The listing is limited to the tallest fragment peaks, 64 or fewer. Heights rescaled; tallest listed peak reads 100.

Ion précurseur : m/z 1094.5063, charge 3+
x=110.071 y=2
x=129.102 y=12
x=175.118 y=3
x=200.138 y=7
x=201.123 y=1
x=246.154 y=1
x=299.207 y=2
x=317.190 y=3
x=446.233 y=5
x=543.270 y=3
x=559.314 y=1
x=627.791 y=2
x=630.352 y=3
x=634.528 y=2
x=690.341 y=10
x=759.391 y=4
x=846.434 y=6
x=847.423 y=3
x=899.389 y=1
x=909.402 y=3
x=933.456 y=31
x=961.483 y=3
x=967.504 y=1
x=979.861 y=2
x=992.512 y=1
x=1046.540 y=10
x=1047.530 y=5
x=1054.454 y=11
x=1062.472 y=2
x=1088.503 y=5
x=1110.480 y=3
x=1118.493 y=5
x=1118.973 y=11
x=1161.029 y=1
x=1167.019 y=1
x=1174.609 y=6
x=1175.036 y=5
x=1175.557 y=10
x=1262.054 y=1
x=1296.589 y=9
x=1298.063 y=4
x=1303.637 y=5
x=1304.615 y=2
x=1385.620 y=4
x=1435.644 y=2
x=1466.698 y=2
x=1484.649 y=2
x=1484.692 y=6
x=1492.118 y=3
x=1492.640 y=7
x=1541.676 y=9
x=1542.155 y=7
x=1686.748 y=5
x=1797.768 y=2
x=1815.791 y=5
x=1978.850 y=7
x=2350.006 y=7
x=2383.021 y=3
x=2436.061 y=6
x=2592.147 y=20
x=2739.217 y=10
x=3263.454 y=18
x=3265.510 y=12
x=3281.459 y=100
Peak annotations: y1 +R = 175.118; y2 +A = 246.154; y3 +A = 317.190; y4 +E = 446.233; y5 +L = 559.314; y6 +A = 630.352; y7 +E = 759.391; y8 +S = 846.434; y9 +S = 933.456; y10 +L = 1046.540; y11 +Q = 1174.609; y12 +E = 1303.637; y13 +Y = 1466.698; y23 = 2592.147; y23(2+) = 1296.589; y24 +F = 2739.217; y27(2+) +VDE = 1541.676; b2 +AK = 200.138; b3 +V = 299.207; b5 +DE = 543.270; b6 +F = 690.341; b11(2+) = 627.791; b12 +M = 1385.620; b13 +V = 1484.692; b15 +SD = 1686.748; b16 +E = 1815.791; b17 +Y = 1978.850; b18(2+) +E = 1054.454; b21 +QLS = 2436.061; b22(2+) +S = 1262.054; b16-H2O = 1797.768; b16-H2O(2+) = 899.389; parent-H2O(3+) = 1088.503; int(LS) = 201.123; immonium H = 110.071
ID: AKVDEFPLC[Carbamidomethyl]GHMVSDEYEQLSSEALEAAR (high)
Chemical formula: C140H217N37O50S2
Calculated mass: 3280.5016 Da
Mass error: -1.4 ppm
Protein match: Large ribosomal subunit protein uL16 (RPL10, P27635)
Measured neutral mass: 3280.497 Da
Stretches of unproven order: A1-K2, D4-E5, P7-H11, S14-D15

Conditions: Organism of origin: Homo sapiens. Proteolysis was carried out with trypsin. These spectra were measured on Q Exactive Plus. Charge deconvolution was applied to those fragments whose charge was readable.